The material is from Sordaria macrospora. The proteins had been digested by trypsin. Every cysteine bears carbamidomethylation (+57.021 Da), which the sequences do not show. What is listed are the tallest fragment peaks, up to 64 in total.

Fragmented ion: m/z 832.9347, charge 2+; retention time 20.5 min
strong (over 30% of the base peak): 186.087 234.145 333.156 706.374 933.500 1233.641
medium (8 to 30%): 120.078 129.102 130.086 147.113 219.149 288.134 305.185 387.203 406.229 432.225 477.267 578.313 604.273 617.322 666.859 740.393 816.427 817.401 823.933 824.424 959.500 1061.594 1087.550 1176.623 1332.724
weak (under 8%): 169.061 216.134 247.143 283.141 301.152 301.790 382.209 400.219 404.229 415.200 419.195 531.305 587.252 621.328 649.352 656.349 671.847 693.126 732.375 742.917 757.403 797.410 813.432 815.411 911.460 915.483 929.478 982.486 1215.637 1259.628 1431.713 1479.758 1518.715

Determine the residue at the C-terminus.
The residue is lysine (K).

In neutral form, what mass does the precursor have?
1663.855 Da, where the mass equals 2 times (m/z − 1.00728).

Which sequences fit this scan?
{"ANFVGDKVQGATATASK": 0.99}

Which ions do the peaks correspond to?
y13 1233.64
b3 333.16
b2 186.09
y10 933.50
y8 706.37
y2 234.15
y15^2+ 740.39
y14 1332.72
y11 1061.59
y4 406.23
y1-H2O 129.10
y14^2+ 666.86
y3 305.19
y9-NH3 817.40
prec-H2O^2+ 823.93
y6 578.31
b11 1087.55
y12 1176.62
y5 477.27
b4 432.23
y1 147.11
b9 959.50
y13^2+ 617.32
prec-NH3^2+ 824.42
y1-NH3 130.09
b6 604.27
internal FV-CO 219.15
y9-H2O 816.43
y11^2+ 531.31
a4 404.23
internal VGDK 400.22
b8-H2O 813.43
y13-H2O 1215.64
b2-NH3 169.06
b13 1259.63
y2-H2O 216.13
y10-H2O 915.48
y16^2+ 797.41
internal FVGD 419.20
y7 649.35
b15 1431.71
internal GDK 301.15
b14-H2O^2+ 671.85
b4-NH3 415.20
internal FV 247.14
b6-NH3 587.25
b7 732.38

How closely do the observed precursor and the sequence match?
Compared with the calculated m/z (832.9338), the error amounts to +1.1 ppm.

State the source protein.
Glucose-repressible protein (SMACR_02601, A0A8S9A659), residues 8 to 24.

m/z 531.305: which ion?
Peak m/z 531.305 -> y11^2+: the last 11 residues (KVQGATATASK), charge 2+.